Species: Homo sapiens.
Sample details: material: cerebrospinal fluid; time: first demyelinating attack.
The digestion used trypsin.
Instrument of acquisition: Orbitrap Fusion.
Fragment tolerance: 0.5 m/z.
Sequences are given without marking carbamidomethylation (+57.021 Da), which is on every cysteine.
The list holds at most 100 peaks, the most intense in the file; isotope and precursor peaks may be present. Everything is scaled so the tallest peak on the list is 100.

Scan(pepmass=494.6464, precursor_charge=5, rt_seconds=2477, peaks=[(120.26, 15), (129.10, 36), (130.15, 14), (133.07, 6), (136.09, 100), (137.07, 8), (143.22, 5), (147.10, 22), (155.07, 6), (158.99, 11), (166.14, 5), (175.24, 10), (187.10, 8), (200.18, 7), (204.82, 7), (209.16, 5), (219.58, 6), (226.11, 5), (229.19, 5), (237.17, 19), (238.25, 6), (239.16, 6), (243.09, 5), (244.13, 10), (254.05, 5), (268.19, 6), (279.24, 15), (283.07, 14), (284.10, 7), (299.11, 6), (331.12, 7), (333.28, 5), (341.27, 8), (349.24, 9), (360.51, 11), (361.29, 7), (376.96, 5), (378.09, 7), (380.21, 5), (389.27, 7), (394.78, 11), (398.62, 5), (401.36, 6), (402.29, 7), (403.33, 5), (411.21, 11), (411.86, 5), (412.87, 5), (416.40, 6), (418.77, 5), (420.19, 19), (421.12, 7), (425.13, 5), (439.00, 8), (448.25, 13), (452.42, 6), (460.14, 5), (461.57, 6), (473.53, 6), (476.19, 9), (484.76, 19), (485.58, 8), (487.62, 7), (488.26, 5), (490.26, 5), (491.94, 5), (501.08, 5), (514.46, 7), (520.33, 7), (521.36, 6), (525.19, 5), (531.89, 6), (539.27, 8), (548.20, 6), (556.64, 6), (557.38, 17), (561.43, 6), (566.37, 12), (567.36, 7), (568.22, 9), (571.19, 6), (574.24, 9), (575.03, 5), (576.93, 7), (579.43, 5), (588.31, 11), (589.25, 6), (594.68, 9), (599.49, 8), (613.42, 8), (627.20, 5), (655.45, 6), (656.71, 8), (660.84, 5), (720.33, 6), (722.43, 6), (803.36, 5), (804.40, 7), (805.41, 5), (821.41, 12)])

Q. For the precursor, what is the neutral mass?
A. 2468.196 Da, which is the difference m/z − 1.00728 multiplied by 5.

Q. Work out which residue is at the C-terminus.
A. Residue: arginine (R).

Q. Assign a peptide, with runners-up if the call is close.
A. SGKFTCKVPGLYYFTYHASSR [very high, 99%]

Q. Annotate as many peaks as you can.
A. {"120.26": "Imm-F", "136.09": "Imm-Y", "175.24": "y1", "244.13": "y2-H2O", "279.24": "y5++", "341.27": "b6++", "349.24": "y3", "411.21": "y7++", "420.19": "y4 or b4", "484.76": "y8++", "539.27": "y5-H2O", "557.38": "y5", "566.37": "y9++", "588.31": "b11++", "720.33": "y6", "821.41": "y7"}

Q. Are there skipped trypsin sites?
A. The sequence shows 2: after K3 and K7.

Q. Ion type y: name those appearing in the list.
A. y1, y3, y5, y6, y7, y8 and y9.

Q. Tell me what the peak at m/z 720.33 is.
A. m/z 720.33 is labelled y6, which refers to the last 6 residues (YHASSR), charge 1+.